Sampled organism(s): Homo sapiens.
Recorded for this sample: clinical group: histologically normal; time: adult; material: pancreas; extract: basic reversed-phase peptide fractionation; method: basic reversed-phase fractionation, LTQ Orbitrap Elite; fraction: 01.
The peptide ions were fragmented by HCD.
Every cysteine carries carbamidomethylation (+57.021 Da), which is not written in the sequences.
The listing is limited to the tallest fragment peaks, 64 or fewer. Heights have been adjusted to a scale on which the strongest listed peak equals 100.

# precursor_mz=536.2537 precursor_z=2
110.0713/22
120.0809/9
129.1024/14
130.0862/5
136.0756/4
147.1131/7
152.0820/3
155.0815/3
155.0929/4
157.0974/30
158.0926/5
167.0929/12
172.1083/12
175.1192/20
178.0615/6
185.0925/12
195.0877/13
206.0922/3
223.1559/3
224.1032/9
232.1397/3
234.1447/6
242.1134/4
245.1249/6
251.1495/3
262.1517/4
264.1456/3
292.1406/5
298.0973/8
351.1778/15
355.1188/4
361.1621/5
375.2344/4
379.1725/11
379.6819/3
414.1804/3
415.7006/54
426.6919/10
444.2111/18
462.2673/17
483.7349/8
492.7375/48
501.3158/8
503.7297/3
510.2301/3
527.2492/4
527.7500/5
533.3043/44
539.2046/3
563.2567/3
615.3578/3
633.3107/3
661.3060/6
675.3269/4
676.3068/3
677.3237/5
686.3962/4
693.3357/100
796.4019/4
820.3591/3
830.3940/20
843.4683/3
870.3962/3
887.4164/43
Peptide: SPGHCASLSR (prob. 0.99)
Modified residues: only the fixed ones
Formula: C42H70N16O15S
Calculated mass: 1070.4927 Da
Explained intensity: 78%
Bond coverage: 9 of 9
Neutral mass: 1070.493 Da
Fragment matches:
175.12 y1+
262.15 y2+
375.23 y3+
462.27 y4+
533.30 y5+
693.34 y6+
830.39 y7+
415.70 y7++
887.42 y8+
444.21 y8++
492.74 y9++
185.09 b2+
242.11 b3+
379.17 b4+
539.20 b5+
158.09 y1-NH3+
245.12 y2-NH3+
675.33 y6-H2O+
676.31 y6-NH3+
870.40 y8-NH3+
483.73 y9-H2O++
224.10 b3-H2O+
361.16 b4-H2O+
157.10 a2+
351.18 a4+
527.25 prec-H2O++
155.08 int PG
167.09 int GH-CO
195.09 int GH
292.14 int PGH
298.10 int HC
355.12 int GHC
110.07 immonium H